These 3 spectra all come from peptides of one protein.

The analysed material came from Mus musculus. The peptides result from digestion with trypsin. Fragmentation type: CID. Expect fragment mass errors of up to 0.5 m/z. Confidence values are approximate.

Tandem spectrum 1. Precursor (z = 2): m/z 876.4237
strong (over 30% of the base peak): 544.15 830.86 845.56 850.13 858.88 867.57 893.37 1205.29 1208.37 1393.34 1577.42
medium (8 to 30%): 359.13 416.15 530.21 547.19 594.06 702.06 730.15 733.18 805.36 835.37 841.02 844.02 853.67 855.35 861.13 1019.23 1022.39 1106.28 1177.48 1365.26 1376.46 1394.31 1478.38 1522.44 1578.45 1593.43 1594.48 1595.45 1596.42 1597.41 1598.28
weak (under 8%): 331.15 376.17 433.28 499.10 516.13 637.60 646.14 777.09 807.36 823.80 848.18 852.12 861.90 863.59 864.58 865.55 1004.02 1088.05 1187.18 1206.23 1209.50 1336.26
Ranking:
1. [TMT6plex]-EGQWEC[Carbamidomethyl]SVC[Carbamidomethyl]LVR, high
Fragment annotation: 547.19: y4; 646.14: y5; 733.18: y6; 893.37: y7; 1022.39: y8; 1208.37: y9; 1336.26: y10; 1393.34: y11; 359.13: b1; 416.15: b2; 544.15: b3; 730.15: b4; 1019.23: b6; 1106.28: b7; 1205.29: b8; 1365.26: b9; 1478.38: b10; 1577.42: b11; 530.21: y4-NH3; 1376.46: y11-NH3; 1187.18: b8-H2O; 331.15: a1; 516.13: a3; 702.06: a4; 867.57: p-H2O^2; 1206.23: b8 13C; 1209.50: y9 13C; 1394.31: y11 13C; 1578.45: b11 13C

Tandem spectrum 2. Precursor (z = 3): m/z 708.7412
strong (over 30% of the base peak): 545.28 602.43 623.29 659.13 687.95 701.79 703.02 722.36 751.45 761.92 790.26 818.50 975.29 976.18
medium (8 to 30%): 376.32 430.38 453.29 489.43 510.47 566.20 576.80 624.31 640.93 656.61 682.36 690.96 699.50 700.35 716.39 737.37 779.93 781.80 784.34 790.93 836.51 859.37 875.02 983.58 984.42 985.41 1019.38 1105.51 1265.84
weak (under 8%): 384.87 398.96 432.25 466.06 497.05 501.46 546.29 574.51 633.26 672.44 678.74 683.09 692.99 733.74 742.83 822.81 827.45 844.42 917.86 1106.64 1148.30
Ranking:
1. [TMT6plex]-K[TMT6plex]FEEC[Carbamidomethyl]QQNIIK[TMT6plex], high
Fragment annotation: 376.32: y1; 489.43: y2; 602.43: y3; 716.39: y4; 844.42: y5; 432.25: b3^2; 497.05: b4^2; 576.80: b5^2; 640.93: b6^2; 761.92: b8^2; 818.50: b9^2; 875.02: b10^2; 699.50: y4-NH3; 827.45: y5-NH3; 703.02: p-H2O^3

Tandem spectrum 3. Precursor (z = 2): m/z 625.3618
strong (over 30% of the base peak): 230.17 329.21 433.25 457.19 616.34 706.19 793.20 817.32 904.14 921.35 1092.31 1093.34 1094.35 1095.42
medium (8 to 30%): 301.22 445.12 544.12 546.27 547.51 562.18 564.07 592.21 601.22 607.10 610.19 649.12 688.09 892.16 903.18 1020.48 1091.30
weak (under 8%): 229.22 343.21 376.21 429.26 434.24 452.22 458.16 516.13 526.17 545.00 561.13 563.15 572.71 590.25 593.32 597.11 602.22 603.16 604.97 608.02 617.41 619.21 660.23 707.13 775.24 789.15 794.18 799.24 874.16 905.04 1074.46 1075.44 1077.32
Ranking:
1. [TMT6plex]-VQSGSEGK[TMT6plex], high
Fragment annotation: 376.21: y1; 433.25: y2; 562.18: y3; 649.12: y4; 706.19: y5; 793.20: y6; 921.35: y7; 329.21: b1; 457.19: b2; 544.12: b3; 601.22: b4; 688.09: b5; 817.32: b6; 874.16: b7; 775.24: y6-H2O; 526.17: b3-H2O; 799.24: b6-H2O; 301.22: a1; 429.26: a2; 516.13: a3; 660.23: a5; 616.34: p-H2O^2; 434.24: y2 13C; 458.16: b2 13C; 545.00: b3 13C; 563.15: y3 13C; 602.22: b4 13C; 707.13: y5 13C; 794.18: y6 13C

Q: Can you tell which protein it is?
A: E3 SUMO-protein ligase RanBP2 (Ranbp2, Q9ERU9).